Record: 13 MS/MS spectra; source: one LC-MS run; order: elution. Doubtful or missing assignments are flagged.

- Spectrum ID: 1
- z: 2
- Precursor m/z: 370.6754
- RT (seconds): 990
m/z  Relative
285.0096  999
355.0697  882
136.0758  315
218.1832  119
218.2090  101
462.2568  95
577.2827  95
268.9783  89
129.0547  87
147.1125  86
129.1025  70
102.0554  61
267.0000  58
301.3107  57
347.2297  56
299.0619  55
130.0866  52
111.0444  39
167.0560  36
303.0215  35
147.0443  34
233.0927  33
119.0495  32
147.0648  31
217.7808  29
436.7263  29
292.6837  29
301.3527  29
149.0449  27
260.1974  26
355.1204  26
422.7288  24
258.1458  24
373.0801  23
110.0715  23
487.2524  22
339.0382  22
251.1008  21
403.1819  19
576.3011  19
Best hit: not identified

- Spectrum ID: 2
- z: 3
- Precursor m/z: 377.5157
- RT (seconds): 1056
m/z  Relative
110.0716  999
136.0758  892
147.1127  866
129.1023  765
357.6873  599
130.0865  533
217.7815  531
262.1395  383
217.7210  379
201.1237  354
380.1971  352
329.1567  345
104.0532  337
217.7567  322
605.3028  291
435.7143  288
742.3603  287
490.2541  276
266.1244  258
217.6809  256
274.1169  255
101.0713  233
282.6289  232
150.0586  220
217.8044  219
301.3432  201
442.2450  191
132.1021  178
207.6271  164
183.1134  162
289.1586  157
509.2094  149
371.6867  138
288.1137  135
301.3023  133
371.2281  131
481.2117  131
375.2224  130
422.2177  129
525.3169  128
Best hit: KAAADDGEEPK (low)
Ion assignments: y1 = 147.1127 | y1-H2O = 129.1023 | y1-NH3 = 130.0865 | b2-NH3 = 183.1134

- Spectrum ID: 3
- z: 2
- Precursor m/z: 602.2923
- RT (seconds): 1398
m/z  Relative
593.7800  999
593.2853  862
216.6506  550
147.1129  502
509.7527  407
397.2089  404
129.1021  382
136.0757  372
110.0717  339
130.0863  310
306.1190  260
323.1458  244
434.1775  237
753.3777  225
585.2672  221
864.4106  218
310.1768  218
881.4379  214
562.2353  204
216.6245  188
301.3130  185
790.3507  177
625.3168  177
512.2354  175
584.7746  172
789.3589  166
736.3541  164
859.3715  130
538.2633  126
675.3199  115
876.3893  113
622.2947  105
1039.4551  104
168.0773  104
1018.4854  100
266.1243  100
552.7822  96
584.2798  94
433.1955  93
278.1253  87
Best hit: no reliable match

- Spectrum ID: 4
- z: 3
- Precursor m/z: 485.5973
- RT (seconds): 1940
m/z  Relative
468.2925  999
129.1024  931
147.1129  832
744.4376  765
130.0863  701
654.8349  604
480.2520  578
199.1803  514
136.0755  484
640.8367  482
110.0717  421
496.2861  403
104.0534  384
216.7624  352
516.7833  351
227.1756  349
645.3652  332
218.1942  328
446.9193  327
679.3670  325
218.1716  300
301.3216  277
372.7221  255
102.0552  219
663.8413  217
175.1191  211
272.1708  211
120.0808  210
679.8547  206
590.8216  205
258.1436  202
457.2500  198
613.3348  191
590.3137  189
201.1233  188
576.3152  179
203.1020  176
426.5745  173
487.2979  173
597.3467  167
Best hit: IPREPRPGEFEK (moderate)
Ion assignments: a4 = 468.2925 | y1-H2O = 129.1024 | y1 = 147.1129 | y1-NH3 = 130.0863 | b11^2+ = 654.8349 | y8^2+ = 480.2520 | b4 = 496.2861 | b9^2+ = 516.7833 | imm E = 102.0552 | b3-H2O^2+ = 175.1191 | imm F = 120.0808 | y2-H2O = 258.1436 | b10^2+ = 590.3137 | b5-NH3 = 576.3152

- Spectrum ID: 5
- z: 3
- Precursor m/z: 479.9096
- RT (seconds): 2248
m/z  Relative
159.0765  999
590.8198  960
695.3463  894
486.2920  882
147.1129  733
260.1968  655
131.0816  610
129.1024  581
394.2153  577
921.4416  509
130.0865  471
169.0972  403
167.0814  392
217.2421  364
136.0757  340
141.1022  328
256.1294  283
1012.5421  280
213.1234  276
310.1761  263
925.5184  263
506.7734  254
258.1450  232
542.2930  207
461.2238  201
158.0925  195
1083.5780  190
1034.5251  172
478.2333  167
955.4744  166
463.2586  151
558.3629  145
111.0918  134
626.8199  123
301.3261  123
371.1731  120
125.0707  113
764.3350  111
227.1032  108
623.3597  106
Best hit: NAPSLPSRTTCYK (high)
Precursor mass error: -0.9 ppm
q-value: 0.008
Residues whose order the peaks leave open: N1-A2, P3-L5, P6-C11
Ion assignments: y1 = 147.1129 | y1-H2O = 129.1024 | y1-NH3 = 130.0865 | imm Y = 136.0757 | y2 = 310.1761 | a2 = 158.0925 | y8^2+ = 478.2333 | y8 = 955.4744 | y11^2+ = 626.8199

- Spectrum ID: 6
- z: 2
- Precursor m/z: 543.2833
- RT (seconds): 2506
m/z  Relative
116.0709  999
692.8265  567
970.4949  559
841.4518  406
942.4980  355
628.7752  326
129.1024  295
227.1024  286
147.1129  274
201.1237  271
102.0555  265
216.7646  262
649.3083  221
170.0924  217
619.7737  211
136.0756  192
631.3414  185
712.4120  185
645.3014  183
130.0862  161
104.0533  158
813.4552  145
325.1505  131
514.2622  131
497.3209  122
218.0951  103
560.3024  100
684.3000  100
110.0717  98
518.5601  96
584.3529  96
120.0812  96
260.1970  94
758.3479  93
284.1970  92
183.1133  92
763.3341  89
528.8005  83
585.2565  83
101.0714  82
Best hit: GRLGLSQEEP (high)
Precursor mass error: +0.7 ppm
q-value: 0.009
Residues whose order the peaks leave open: G1-L5
Ion assignments: y1 = 116.0709 | b9 = 970.4949 | b8 = 841.4518 | a9 = 942.4980 | y2-H2O = 227.1024 | imm E = 102.0555 | b7 = 712.4120 | a8 = 813.4552 | b5 = 497.3209 | b6 = 584.3529 | internal LGL = 284.1970 | imm Q = 101.0714

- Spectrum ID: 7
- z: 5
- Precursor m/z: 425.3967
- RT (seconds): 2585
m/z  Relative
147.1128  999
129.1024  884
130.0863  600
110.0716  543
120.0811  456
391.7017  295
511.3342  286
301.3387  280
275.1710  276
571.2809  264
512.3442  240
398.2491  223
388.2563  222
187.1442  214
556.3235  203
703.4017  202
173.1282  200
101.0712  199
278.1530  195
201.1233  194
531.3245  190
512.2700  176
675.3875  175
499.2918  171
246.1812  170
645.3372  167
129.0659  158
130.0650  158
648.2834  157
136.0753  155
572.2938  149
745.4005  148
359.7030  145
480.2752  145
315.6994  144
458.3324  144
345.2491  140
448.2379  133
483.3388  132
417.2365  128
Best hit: unassigned

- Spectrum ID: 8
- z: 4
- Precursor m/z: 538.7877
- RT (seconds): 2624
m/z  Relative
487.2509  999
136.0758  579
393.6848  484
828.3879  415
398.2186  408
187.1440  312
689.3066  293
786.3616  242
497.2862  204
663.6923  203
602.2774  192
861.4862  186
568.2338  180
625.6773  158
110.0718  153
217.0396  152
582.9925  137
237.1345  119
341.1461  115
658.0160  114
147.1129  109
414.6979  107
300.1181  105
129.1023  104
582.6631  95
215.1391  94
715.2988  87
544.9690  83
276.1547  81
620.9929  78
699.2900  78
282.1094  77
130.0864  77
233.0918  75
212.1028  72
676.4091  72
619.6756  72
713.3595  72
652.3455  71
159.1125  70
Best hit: no peptide assigned
Several fragments fit a peptide of similar m/z: LFHVSEDPSDPNEK/3 at m/z 538.59, with y1 = 147.1129 | y2 = 276.1547 | b3 = 398.2186 | y4 = 487.2509 | b4 = 497.2862 | y5 = 602.2774 | y6 = 689.3066 | b6 = 713.3595 | y7 = 786.3616 | b7 = 828.3879

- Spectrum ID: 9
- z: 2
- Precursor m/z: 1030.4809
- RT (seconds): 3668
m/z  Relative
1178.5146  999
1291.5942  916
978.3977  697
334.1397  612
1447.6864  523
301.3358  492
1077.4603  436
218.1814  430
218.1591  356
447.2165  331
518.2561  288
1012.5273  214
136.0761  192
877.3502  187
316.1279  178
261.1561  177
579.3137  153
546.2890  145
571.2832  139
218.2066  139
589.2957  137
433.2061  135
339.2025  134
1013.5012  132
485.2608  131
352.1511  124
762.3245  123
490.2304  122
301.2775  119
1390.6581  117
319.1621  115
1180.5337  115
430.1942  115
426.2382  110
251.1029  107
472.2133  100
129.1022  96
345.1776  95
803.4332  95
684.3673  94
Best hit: none found

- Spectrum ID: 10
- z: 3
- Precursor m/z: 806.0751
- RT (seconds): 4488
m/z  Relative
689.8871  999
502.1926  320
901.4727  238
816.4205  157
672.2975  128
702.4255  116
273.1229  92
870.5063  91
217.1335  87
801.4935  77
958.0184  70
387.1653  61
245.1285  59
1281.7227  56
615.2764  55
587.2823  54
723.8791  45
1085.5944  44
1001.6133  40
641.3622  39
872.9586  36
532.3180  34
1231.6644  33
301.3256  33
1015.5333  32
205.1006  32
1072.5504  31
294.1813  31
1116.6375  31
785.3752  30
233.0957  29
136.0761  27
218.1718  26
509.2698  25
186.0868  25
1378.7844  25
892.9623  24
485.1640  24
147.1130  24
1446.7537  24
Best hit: no reliable match

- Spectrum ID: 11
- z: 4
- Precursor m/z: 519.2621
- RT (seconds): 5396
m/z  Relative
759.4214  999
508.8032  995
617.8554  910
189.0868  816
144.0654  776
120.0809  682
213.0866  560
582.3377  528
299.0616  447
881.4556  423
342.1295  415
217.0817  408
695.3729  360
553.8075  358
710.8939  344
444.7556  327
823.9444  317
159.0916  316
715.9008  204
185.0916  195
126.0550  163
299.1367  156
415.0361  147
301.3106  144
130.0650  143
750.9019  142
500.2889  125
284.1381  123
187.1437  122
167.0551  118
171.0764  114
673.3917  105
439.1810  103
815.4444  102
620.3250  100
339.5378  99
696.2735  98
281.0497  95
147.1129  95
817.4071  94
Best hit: unidentified

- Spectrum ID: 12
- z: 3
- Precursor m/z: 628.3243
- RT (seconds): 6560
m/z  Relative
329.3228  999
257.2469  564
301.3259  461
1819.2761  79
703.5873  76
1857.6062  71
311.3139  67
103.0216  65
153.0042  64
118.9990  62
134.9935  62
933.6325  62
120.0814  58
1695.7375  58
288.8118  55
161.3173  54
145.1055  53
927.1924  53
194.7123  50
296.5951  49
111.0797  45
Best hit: unidentified

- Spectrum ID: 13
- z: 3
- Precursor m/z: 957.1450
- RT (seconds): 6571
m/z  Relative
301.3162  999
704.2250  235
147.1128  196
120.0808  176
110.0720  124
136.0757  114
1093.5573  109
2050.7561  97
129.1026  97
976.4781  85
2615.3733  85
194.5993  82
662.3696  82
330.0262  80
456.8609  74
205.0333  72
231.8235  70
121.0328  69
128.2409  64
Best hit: not identified

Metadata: Sample source (organism): Mus musculus. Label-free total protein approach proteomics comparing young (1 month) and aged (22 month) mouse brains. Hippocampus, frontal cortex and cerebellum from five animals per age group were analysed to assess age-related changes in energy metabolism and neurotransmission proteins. Recorded for this sample: strain: C57BL/10J; extract: SDS lysate, MED FASP LysC and trypsin digest. The digesting enzyme was trypsin. Recorded with HCD fragmentation (instrument: Q Exactive HF).